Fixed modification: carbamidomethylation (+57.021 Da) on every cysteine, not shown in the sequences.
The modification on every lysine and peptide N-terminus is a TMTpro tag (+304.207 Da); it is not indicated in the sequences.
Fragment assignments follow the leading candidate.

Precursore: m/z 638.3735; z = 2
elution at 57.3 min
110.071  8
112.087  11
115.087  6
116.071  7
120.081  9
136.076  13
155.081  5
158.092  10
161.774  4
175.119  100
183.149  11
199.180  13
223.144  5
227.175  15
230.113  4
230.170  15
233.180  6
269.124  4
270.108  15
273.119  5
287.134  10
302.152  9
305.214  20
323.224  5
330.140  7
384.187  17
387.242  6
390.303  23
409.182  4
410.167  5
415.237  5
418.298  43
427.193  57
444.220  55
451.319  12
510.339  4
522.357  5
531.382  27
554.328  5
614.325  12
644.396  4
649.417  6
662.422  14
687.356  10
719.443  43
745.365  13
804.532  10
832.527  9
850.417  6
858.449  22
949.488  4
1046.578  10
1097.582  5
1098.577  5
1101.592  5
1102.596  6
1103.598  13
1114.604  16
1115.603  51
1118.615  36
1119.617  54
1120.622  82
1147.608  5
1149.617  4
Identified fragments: 112.087 is immonium R-NH3, 155.081 is int(PG), 158.092 is y1-NH3, 175.119 is y1, 270.108 is int(PGD), 273.119 is y2-NH3, 302.152 is int(LMG), 305.214 is cleaved tag, 330.140 is y3-NH3, 390.303 is a1, 415.237 is int(LMGI), 418.298 is b1, 427.193 is y4-NH3, 444.220 is y4, 531.382 is b2, 614.325 is y6, 662.422 is b3, 719.443 is b4, 745.365 is y7, 804.532 is a5, 832.527 is b5, 858.449 is y8
What it could be: {"LLMGIPGDR": 0.99}
Mods: only the fixed ones
Precursor error: -1.3 ppm
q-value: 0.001
Source protein: UV excision repair protein RAD23 homolog B (RAD23B, P54727)
Protein positions: 225-233
Species: Homo sapiens
Precursor neutral mass: 1274.732 Da
Cleavage: one end was not made by the enzyme
Order not fixed by the main ion series: P6-D8

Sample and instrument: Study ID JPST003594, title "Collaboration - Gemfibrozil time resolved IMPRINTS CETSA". Sample: Homo sapiens. Experimental condition: strain: PC3; fraction: 17. Digestion enzyme: trypsin. Tandem mass spectra were obtained on Q Exactive by means of HCD fragmentation.